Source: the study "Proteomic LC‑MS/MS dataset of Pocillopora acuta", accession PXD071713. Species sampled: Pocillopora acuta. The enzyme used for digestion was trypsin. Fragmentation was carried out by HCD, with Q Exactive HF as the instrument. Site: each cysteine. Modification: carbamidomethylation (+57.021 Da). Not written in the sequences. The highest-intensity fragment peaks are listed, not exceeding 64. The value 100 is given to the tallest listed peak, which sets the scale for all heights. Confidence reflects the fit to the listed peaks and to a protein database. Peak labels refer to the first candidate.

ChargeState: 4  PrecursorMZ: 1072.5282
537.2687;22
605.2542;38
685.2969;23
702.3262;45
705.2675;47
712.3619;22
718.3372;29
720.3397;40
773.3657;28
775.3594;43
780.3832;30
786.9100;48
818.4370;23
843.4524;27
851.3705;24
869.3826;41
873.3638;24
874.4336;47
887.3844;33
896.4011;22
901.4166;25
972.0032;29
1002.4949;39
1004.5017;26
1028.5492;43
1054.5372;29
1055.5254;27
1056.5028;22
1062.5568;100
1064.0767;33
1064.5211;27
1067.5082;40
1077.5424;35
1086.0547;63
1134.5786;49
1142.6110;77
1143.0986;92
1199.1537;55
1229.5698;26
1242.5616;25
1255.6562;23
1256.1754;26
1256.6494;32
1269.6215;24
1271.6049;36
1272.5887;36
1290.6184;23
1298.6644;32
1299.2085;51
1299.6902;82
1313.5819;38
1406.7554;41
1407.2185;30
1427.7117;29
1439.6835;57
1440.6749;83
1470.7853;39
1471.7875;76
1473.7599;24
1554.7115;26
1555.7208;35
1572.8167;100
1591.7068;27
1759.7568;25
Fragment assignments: 685.2969 b6, 786.9100 y13^2, 843.4524 y14^2, 869.3826 b8-H2O, 887.3844 b8, 972.0032 y16^2, 1028.5492 y17^2, 1077.5424 y18-NH3^2, 1086.0547 y18^2, 1142.6110 y19^2, 1199.1537 y20^2, 1256.6494 y10-NH3, 1299.2085 y22^2, 1313.5819 b12, 1572.8167 y13, 1759.7568 b16-H2O
Interpretation: VYGSFMTTPEEAYDVSLLIDLEQLPSDEKEKEELIQK
Match confidence: very likely, 90%
Elemental formula: C191H300N42O67S | Backbone bonds with an ion: 11 of 36 | Protein match: Arp2/3 complex 34 kDa subunit (pdam_00004478, A0A3M6URT0) | Neutral mass: 4286.084 Da